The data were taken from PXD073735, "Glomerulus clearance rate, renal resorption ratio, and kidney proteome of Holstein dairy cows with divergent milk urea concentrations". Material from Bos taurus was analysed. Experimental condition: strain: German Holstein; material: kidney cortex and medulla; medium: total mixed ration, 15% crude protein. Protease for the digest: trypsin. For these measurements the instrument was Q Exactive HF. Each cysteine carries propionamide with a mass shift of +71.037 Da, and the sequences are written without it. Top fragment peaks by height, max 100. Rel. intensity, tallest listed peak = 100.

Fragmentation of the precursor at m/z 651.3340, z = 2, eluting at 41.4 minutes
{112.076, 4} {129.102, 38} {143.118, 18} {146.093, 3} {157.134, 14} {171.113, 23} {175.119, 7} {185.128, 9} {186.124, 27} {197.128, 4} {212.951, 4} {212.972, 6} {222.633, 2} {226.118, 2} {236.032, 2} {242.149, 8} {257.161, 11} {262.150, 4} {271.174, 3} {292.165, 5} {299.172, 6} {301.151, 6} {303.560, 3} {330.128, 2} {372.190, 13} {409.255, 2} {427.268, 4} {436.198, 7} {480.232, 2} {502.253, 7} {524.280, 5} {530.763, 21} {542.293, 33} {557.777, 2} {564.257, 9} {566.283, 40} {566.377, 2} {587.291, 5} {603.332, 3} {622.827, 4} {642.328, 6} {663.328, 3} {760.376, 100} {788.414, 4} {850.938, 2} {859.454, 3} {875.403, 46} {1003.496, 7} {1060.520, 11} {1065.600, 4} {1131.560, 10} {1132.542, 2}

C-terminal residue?
The residue is arginine (R).

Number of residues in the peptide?
Residue count: 12.

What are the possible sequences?
GLAGKDPVQCSR 99%

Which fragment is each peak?
175.12 y1+ | 262.15 y2+ | 436.20 y3+ | 564.26 y4+ | 663.33 y5+ | 760.38 y6+ | 875.40 y7+ | 1003.50 y8+ | 502.25 y8++ | 1060.52 y9+ | 530.76 y9++ | 1131.56 y10+ | 566.28 y10++ | 622.83 y11++ | 171.11 b2+ | 242.15 b3+ | 299.17 b4+ | 427.27 b5+ | 542.29 b6+ | 557.78 y10-NH3++ | 409.26 b5-H2O+ | 524.28 b6-H2O+ | 143.12 a2+ | 271.17 a4+ | 642.33 precursor-H2O++ | 157.13 int(LA-CO) | 185.13 int(LA) | 186.12 int(GK) | 197.13 int(PV) | 257.16 int(AGK) | 301.15 int(GKD) | 372.19 int(AGKD)

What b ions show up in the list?
b2, b3, b4, b5 and b6.

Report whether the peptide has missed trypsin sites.
missed=1; after K5.

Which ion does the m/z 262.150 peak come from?
The peak at m/z 262.150 belongs to y2+, i.e. the last 2 residues (SR), charge 1+.